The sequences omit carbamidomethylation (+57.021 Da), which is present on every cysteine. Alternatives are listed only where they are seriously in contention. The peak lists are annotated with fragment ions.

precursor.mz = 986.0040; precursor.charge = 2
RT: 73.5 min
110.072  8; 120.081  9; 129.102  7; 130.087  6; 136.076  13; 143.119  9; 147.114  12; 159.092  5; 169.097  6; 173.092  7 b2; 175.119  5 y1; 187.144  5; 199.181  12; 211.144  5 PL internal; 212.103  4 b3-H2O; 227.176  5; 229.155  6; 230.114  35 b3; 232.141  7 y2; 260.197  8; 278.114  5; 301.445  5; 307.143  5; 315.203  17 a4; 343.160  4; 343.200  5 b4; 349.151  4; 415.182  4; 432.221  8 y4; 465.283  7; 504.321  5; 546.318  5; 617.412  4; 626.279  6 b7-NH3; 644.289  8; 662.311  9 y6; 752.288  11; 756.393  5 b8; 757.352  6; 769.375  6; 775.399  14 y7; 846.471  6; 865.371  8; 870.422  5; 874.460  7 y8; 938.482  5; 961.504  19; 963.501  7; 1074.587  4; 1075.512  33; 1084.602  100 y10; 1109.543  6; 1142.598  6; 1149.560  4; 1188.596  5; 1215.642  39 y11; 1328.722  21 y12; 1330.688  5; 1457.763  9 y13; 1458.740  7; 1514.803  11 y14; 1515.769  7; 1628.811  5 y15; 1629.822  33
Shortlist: {"TAGINGELMPLVLTEAEGR": "90%"}
Elemental formula: C84H143N23O29S
Calculated mass: 1970.0143 Da
Precursor mass error: -10.6 ppm
Matched intensity: 48%
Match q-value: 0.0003
Source protein: Ester hydrolase C11orf54 homolog (zgc:85789, Q6NWE0)
Location: 108-126
Order not shown by the fragments: T1-A2, P10-L11, T14-E15, A16-E17

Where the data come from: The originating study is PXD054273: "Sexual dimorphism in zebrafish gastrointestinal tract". In terms of species, the sample is from Danio rerio. Conditions of this sample: material: gastrointestinal tract. Enzymatic digestion was performed using trypsin. Acquired on Q Exactive HF with HCD.